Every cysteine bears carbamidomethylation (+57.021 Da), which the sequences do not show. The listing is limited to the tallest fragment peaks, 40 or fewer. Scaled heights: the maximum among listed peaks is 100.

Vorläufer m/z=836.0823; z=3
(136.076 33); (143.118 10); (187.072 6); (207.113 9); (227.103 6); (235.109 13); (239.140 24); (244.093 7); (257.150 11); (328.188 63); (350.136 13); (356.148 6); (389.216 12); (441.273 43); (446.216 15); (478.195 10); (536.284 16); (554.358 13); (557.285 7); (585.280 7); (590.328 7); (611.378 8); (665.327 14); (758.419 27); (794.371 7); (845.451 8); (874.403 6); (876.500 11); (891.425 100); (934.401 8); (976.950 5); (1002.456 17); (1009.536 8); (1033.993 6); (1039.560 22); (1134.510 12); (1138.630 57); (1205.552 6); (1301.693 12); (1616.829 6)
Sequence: [Acetyl]-TIAILGAGHYVYADQPEEFNQK (0.99)
Modifications: acetylation on the N-terminus
Formula: C114H168N28O36
Precursor error: +3.0 ppm
Backbone bonds with an ion: 15 of 21
Source protein: 1-acylglycerol-3-phosphate O-acyltransferase ABHD5 (ABHD5, Q8WTS1)
Protein positions: 319-340
Organism: Homo sapiens
Measured neutral mass: 2505.225 Da
Stretches of unproven order: T1-I2, A7-H9, D14-Q15, N20-K22
Matched peaks: [(136.076, "Y immonium"), (187.072, "internal-AD"), (207.113, "internal-YA-CO"), (227.103, "internal-PE"), (235.109, "internal-YA"), (239.140, "b_2-H2O"), (244.093, "internal-DQ"), (257.150, "b_2"), (328.188, "b_3"), (350.136, "internal-YAD"), (356.148, "internal-PEE"), (389.216, "y_3"), (441.273, "b_4"), (446.216, "y_7^2"), (478.195, "internal-YADQ"), (536.284, "y_4"), (554.358, "b_5"), (611.378, "b_6"), (665.327, "y_5"), (794.371, "y_6"), (874.403, "y_7-NH3"), (876.500, "b_9"), (891.425, "y_7"), (976.950, "y_17^2"), (1002.456, "y_8-NH3"), (1039.560, "b_10"), (1134.510, "y_9"), (1138.630, "b_11"), (1205.552, "y_10"), (1301.693, "b_12")]

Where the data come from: Species: Homo sapiens. Proteolysis was carried out with trypsin. These are HCD spectra.